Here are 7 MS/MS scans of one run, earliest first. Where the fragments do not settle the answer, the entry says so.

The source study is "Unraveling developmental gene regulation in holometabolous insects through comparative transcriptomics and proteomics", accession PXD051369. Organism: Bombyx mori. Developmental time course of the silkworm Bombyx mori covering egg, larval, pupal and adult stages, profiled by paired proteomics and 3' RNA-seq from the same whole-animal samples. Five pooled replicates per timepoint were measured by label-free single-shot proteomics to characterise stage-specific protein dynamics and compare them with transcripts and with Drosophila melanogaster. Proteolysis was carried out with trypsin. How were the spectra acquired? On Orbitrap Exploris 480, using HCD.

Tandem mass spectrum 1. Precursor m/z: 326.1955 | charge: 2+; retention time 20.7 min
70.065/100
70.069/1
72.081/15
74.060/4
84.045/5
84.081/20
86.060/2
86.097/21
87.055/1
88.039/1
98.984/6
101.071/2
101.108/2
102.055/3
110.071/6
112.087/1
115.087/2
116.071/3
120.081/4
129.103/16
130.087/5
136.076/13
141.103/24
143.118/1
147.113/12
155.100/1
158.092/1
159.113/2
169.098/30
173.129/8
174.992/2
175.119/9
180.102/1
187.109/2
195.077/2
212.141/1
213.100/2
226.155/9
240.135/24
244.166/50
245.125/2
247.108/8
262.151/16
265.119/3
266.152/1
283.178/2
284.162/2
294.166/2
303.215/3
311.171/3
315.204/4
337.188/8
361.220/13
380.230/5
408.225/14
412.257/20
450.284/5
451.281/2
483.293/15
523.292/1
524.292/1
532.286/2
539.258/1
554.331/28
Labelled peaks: -
Peptide call: unknown

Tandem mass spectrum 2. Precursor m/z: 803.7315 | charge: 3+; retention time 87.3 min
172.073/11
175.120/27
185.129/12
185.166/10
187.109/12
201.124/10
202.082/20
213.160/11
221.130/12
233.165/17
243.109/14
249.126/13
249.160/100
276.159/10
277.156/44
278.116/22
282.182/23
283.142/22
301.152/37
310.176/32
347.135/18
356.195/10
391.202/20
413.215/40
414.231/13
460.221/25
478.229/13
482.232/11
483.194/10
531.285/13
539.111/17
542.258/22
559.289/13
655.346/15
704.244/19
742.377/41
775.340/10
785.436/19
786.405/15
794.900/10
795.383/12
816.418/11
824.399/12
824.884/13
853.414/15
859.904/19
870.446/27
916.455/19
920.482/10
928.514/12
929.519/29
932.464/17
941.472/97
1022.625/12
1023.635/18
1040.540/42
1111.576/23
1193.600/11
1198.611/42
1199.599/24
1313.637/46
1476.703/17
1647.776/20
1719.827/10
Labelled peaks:
- 276.159: y2
- 413.215: y3
- 542.258: y4
- 655.346: y5
- 742.377: y6
- 870.446: y7
- 941.472: y8
- 1040.540: y9
- 1111.576: y10
- 1198.611: y11
- 1313.637: y12
- 1476.703: y13
- 1647.776: y15
- 824.399: y15++
- 859.904: y16++
- 916.455: y17++
- 277.156: b2
- 391.202: b3
- 478.229: b4
- 853.414: y7-NH3
- 460.221: b4-H2O
- 559.289: b5-H2O
- 249.160: a2
- 172.073: internal GN
- 185.129: internal LA
- 185.166: internal VL-CO
- 187.109: internal SV
- 201.124: internal SL
- 202.082: internal NS
- 213.160: internal VL
- 243.109: internal AGN
- 278.116: internal YN
- 283.142: internal NSV-H2O
- 301.152: internal NSV
- 356.195: internal LAGN
Peptide call: LYNSVLAGNYDSAVAQSLEHEK with an M+1 precursor, secure, 99%
Modifications: none
Formula: C105H162N28O37
Bond coverage: 18 of 21
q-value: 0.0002

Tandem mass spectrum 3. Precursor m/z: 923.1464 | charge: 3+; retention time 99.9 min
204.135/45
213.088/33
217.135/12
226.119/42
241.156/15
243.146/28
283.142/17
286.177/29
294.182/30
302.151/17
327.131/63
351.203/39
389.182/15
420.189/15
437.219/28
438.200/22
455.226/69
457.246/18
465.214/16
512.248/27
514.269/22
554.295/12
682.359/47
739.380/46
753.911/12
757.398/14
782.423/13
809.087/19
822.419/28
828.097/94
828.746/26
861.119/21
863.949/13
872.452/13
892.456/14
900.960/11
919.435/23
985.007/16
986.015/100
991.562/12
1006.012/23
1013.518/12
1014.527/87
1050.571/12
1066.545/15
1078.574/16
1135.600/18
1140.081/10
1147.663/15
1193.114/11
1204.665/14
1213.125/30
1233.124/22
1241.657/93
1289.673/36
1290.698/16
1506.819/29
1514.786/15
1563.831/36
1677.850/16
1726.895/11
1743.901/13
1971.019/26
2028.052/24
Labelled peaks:
- 294.182: y2
- 457.246: y3
- 682.359: y5
- 991.562: y8
- 1147.663: y9
- 1506.819: y12
- 753.911: y12++
- 1726.895: y14
- 863.949: y14++
- 1971.019: y16
- 986.015: y16++
- 1078.574: y17++
- 1135.600: y18++
- 1193.114: y19++
- 828.097: y20+++
- 861.119: y21+++
- 286.177: b3
- 1233.124: y20-NH3++
- 302.151: internal PFG
- 327.131: internal PDN
- 389.182: internal PQY
- 465.214: internal PFGY
- 512.248: internal PDNK(+57.02)
Peptide call: SVVPDNK(+57.02)PFGYPFDRPVLPQYFK, uncertain, 50%; else SVVPDNKPFGYPFD(+57.02)RPVLPQYFK, outside chance, 15%; else SVVPDNKPFGYPFDRPVLPQYFK(+57.02), outside chance, 5%
Positional isomers that this scan does not fully resolve.

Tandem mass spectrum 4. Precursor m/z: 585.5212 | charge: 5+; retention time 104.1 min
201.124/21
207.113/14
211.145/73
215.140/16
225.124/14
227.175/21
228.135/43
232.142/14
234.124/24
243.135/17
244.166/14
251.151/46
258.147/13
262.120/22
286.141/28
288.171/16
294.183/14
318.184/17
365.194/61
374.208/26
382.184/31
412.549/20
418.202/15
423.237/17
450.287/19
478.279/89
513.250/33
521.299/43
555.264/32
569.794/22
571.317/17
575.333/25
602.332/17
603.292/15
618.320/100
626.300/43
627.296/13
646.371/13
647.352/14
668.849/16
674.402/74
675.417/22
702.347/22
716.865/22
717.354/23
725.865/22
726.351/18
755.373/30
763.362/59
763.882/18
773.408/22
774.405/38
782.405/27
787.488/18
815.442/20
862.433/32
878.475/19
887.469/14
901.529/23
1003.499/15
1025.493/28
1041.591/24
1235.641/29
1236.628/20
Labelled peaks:
- 418.202: y3
- 555.264: y4
- 626.300: y5
- 763.362: y6
- 382.184: y6++
- 862.433: y7
- 1025.493: y8
- 513.250: y8++
- 569.794: y9++
- 1235.641: y10
- 618.320: y10++
- 412.549: y10+++
- 668.849: y11++
- 725.865: y12++
- 782.405: y13++
- 887.469: y15++
- 251.151: b2
- 365.194: b3
- 478.279: b4
- 575.333: b5
- 288.171: b5++
- 674.402: b6
- 787.488: b7
- 901.529: b8
- 716.865: y12-H2O++
- 717.354: y12-NH3++
- 773.408: y13-H2O++
- 878.475: y15-H2O++
- 450.287: a4
- 211.145: internal IP
- 227.175: internal IL
- 228.135: internal NI
- 234.124: internal NF-CO
- 262.120: internal NF
- 374.208: internal PLY
Peptide call: LHNIPVINFTPILNTPLYVHAHNER with an M+1 precursor, secure, 99%
Modifications: none
Formula: C135H208N38O35
Bond coverage: 19 of 24
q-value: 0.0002

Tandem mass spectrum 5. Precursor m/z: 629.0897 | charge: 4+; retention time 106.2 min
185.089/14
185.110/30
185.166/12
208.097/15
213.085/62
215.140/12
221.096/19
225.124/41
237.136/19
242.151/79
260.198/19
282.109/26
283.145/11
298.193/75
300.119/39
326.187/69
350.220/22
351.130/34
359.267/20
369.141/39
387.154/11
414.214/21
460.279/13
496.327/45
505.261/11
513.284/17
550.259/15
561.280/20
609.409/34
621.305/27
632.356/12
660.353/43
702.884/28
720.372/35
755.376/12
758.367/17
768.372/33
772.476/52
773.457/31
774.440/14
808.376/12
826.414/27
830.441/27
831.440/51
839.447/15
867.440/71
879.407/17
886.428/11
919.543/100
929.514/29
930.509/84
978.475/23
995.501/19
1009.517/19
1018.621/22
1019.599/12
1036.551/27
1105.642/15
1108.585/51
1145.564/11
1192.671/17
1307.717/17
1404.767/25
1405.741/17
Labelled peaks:
- 260.198: y2
- 359.267: y3
- 496.327: y4
- 609.409: y5
- 772.476: y6
- 919.543: y7
- 460.279: y7++
- 1018.621: y8
- 1105.642: y9
- 1192.671: y10
- 1307.717: y11
- 1404.767: y12
- 702.884: y12++
- 242.151: b2
- 1009.517: b9
- 505.261: b9++
- 1108.585: b10
- 225.124: b2-NH3
- 282.109: internal PDS-H2O
- 300.119: internal PDS
- 350.220: internal LHV
- 387.154: internal PDSS
- 414.214: internal YLH
- 513.284: internal YLHV
- 621.305: internal PSHLDA
Peptide call: IQFPSHLDAVPDSSVFYLHVIK with an M+1 precursor, secure, 99%
Modifications: none
Formula: C119H178N28O32
Bond coverage: 13 of 21
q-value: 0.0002

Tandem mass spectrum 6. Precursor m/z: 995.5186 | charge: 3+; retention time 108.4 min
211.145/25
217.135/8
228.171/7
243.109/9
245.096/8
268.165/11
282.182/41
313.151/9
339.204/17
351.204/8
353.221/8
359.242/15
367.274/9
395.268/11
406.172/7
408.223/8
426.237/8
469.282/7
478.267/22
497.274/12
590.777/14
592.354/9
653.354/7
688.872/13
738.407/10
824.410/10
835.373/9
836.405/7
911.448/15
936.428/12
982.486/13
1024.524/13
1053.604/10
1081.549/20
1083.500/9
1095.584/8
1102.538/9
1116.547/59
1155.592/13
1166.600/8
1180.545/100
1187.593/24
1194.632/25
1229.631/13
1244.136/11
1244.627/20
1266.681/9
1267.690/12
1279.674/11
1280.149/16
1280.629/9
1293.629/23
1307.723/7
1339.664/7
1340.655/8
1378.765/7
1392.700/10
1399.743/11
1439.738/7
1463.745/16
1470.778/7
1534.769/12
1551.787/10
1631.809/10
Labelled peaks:
- 835.373: y8
- 936.428: y9
- 1083.500: y10
- 1180.545: y11
- 590.777: y11++
- 1293.629: y12
- 1392.700: y13
- 1463.745: y14
- 1534.769: y15
- 1102.538: y21++
- 1187.593: y23++
- 1244.136: y24++
- 313.151: b4
- 426.237: b5
- 497.274: b6
- 1116.547: y11-CH4SO
- 1229.631: y12-CH4SO
- 1399.743: y14-CH4SO
- 1470.778: y15-CH4SO
- 1155.592: y23-CH4SO++
- 408.223: b5-H2O
- 592.354: b7-H2O
- 469.282: a6
- 282.182: internal APL
- 353.221: internal APLA
- 395.268: internal PLAI
- 1244.627: y24++ M+1
Peptide call: GSAPLAIGLSITAC(+57.02)HAAVIPFTGSSM(+15.99)NPAR with an M+1 precursor, probable, 85%
Modifications: carbamidomethylation on C14 and oxidation on M26
Formula: C129H211N37O40S2
Bond coverage: 13 of 29
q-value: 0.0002

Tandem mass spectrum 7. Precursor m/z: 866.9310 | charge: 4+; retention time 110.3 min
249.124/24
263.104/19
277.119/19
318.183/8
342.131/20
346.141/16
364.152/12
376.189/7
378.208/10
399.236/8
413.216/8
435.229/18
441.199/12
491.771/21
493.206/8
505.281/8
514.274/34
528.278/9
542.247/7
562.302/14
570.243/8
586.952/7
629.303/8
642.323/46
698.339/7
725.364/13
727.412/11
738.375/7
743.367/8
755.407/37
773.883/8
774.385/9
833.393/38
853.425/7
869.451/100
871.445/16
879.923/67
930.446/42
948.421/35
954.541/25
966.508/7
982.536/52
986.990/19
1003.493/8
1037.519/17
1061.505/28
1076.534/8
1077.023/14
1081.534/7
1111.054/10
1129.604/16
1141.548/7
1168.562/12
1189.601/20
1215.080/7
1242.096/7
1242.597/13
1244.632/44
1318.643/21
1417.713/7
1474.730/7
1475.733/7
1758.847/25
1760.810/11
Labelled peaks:
- 514.274: y4
- 629.303: y5
- 833.393: y7
- 948.421: y8
- 1061.505: y9
- 1189.601: y10
- 1318.643: y11
- 1417.713: y12
- 773.883: y13++
- 1758.847: y15
- 879.923: y15++
- 586.952: y15+++
- 930.446: y16++
- 986.990: y17++
- 1037.519: y18++
- 1111.054: y19++
- 1168.562: y20++
- 1242.096: y21++
- 399.236: b3
- 528.278: b4
- 642.323: b5
- 755.407: b6
- 378.208: b6++
- 869.451: b7
- 435.229: b7++
- 982.536: b8
- 491.771: b8++
- 1129.604: b9
- 1244.632: b10
- 738.375: b6-NH3
- 1474.730: b12-H2O
- 1475.733: b12-NH3
- 727.412: a6
- 954.541: a8
- 249.124: internal FT
- 263.104: internal FD
- 342.131: internal PDE
- 346.141: internal DFT-H2O
- 364.152: internal DFT
- 376.189: internal IFD
- 441.199: internal PDEV
- 570.243: internal PDEVE
- 698.339: internal PDEVEK
- 774.385: y13++ M+1
- 1242.597: y21++ M+1
Peptide call: RLEENINIFDFTLTPDEVEKIN(+0.98)GFDTHTR, secure, 99%
Modifications: deamidation on N22
Formula: C153H234N40O52
Bond coverage: 21 of 28
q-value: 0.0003